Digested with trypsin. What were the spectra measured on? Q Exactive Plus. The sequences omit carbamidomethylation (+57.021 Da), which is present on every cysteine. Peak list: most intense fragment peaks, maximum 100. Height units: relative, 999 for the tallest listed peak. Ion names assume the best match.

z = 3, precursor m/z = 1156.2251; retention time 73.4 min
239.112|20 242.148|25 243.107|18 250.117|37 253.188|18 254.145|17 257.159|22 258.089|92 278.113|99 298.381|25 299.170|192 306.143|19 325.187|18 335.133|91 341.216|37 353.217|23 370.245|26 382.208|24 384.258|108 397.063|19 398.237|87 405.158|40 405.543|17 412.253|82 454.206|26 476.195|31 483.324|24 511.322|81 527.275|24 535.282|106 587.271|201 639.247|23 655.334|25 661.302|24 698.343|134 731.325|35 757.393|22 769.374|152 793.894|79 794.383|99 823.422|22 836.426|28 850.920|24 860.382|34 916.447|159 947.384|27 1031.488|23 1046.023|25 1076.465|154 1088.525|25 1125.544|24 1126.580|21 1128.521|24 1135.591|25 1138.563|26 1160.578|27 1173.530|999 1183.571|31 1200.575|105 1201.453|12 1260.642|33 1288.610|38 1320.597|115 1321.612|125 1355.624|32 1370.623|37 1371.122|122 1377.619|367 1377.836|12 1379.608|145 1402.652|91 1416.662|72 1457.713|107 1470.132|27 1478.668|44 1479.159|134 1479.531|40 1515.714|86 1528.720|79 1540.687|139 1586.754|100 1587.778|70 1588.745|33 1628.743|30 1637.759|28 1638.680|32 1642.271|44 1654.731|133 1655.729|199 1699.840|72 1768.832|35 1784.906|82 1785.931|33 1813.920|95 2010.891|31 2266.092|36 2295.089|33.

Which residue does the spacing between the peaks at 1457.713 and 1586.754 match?
Difference 129.041, in line with glutamate (E) (residue mass 129.043).

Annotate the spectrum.
242.15 b3, 250.12 int NY-CO, 258.09 int PC, 278.11 int NY, 299.17 b4, 335.13 int NYG, 341.22 int IIN, 384.26 a5, 405.16 int FPC, 412.25 b5, 476.20 int PCFA, 483.32 a6, 511.32 b6, 535.28 y5, 587.27 y10 2+, 698.34 y6, 769.37 y7, 916.45 y8, 1076.47 y9, 1138.56 b22-H2O 2+, 1173.53 y10, 1320.60 y11, 1370.62 y24 2+, 1377.62 y12, 1457.71 b15, 1478.67 y26 2+, 1479.16 y26 2+ iso1, 1540.69 y13, 1586.75 b16, 1637.76 b31-H2O 2+, 1654.73 y14, 1655.73 y14 iso1, 1699.84 b17

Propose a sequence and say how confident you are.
{"AIGGLVTDGSVRDTDEIINYGFPCFAYSTTAR": "very strong, 99%"}

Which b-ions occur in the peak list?
b3, b4, b5, b6, b15, b16 and b17.